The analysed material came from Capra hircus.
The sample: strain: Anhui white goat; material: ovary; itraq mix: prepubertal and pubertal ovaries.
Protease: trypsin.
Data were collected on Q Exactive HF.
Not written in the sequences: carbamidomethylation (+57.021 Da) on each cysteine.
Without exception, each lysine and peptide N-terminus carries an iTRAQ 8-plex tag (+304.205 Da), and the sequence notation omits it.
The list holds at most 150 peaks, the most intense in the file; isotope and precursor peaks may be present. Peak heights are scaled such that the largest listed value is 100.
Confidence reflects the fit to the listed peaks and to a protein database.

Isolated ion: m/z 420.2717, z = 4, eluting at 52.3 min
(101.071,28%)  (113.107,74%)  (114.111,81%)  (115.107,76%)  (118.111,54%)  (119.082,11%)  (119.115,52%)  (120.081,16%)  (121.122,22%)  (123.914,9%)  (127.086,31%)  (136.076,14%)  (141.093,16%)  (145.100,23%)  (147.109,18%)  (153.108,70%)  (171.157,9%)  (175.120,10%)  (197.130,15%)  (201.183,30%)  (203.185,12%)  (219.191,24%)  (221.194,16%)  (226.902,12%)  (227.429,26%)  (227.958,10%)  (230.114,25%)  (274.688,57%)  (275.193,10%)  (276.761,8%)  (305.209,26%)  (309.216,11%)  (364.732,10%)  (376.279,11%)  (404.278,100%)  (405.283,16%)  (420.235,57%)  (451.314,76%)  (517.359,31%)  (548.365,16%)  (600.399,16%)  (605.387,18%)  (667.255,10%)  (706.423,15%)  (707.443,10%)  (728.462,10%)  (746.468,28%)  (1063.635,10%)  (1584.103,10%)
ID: VLTQLITGPK
Chance of being right: 99%
Modified residues: only the fixed ones | Calculated monoisotopic mass: 1677.0650 Da | Mass error: -4.4 ppm | Explained intensity: 62% | Backbone bonds with an ion: 6 of 9 | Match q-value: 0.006 | Order not fixed by the main ion series: T3-Q4, L5-T7
Peak labels:
101.071 Q immonium
113.107 reporter ion
114.111 reporter ion
115.107 reporter ion
118.111 reporter ion
119.115 reporter ion
121.122 reporter ion
230.114 int TQ
274.688 y2 2+
275.193 y2 2+ iso1
305.209 tag ion
376.279 a1
404.278 b1
405.283 b1 iso1
451.314 y1
517.359 b2
548.365 y2
600.399 b3-H2O
605.387 y3
728.462 b4-H2O
746.468 b4